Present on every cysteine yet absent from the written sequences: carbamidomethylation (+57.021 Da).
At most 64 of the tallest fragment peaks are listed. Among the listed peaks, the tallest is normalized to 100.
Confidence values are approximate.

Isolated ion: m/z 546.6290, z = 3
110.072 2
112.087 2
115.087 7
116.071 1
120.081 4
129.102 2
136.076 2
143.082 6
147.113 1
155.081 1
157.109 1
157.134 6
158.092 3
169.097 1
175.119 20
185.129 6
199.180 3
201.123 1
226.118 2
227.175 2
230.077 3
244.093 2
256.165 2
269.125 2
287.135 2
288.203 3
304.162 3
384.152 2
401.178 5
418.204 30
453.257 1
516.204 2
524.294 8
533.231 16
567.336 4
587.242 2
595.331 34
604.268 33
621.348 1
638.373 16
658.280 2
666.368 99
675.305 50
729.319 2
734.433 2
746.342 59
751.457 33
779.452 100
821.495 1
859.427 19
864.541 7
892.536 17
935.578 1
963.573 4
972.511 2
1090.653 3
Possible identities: {"RPGAAAAALLAAADNER": 0.99}
Molecular formula: C68H116N24O23
Error: +0.4 ppm
Intensity explained: 95%
Cleavages seen: 12 of 16
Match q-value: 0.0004
Protein's organism: Spodoptera frugiperda
Observed mass: 1636.865 Da
Order not fixed by the main ion series: R1-A5
Assigned peaks: [(112.087, "imm(R-NH3)"), (115.087, "internal-AA-CO"), (143.082, "internal-AA"), (155.081, "internal-PG"), (157.109, "y1-H2O"), (157.134, "internal-AL-CO"), (158.092, "y1-NH3"), (175.119, "y1"), (185.129, "internal-AL"), (199.180, "internal-LL-CO"), (226.118, "internal-PGA"), (227.175, "internal-LL"), (230.077, "internal-DN"), (244.093, "internal-NE"), (256.165, "internal-AAL"), (287.135, "y2-NH3"), (304.162, "y2"), (401.178, "y3-NH3"), (418.204, "y3"), (453.257, "b5"), (516.204, "y4-NH3"), (524.294, "b6"), (533.231, "y4"), (567.336, "a7"), (587.242, "y5-NH3"), (595.331, "b7"), (604.268, "y5"), (638.373, "a8"), (658.280, "y6-NH3"), (666.368, "b8"), (675.305, "y6"), (729.319, "y7-NH3"), (746.342, "y7"), (751.457, "a9"), (779.452, "b9"), (859.427, "y8"), (864.541, "a10"), (892.536, "b10"), (935.578, "a11"), (963.573, "b11"), (972.511, "y9")]

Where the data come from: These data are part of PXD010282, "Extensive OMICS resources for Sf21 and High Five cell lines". Organisms in this study: Spodoptera frugiperda and Trichoplusia ni. Sample details: strain: Sf21; material: cells; extract: tryptic peptides, high pH reversed-phase prefractionated; method: MaxQuant Andromeda peak list, HCD FTMS. Digestion was done with trypsin. Processing: isotope clusters collapsed and converted to charge 1; other peaks left as measured.